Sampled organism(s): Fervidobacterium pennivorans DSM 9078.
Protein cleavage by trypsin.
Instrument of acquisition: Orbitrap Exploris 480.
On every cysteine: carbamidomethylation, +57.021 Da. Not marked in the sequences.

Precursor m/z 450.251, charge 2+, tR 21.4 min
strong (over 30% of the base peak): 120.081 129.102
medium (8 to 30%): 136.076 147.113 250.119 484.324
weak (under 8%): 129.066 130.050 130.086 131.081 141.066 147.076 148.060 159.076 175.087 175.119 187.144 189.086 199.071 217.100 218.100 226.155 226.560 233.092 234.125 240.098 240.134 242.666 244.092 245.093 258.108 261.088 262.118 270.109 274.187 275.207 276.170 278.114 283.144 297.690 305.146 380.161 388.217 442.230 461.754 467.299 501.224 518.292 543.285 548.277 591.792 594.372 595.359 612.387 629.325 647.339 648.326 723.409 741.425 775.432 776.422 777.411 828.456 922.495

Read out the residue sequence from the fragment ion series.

Precursor (2+) at m/z 450.251: neutral mass 898.487 Da.

y series, C-terminal end first, starting from the mass of water plus a proton (19.018):
y1 175.119: +156.101 = R
y2 274.187: +99.068 = V
y4 484.324: +210.137 = a mass that would fit L/I + P
y5 612.387: +128.063 = Q
y6 741.425: +129.038 = E
y7 828.456: +87.031 = S
Between the last y ion and the whole peptide (MH+): 71.04 = A

That gives ASEQ{210.137}VR; these steps do not settle the rest.

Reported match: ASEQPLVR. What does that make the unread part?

210.137 = PL (calculated 210.137)
The whole peptide comes to 898.487 Da, against 898.487 measured.

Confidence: secure, 99%
Peak assignments: y1 = 175.119, y2 = 274.187, y4 = 484.324, y4 2+ = 242.666, y5 = 612.387, y6 = 741.425, y7 = 828.456, b2 = 159.076, y4-NH3 = 467.299, y5-NH3 = 595.359, y6-H2O = 723.409, b2-H2O = 141.066, b3-H2O = 270.109, a2 = 131.081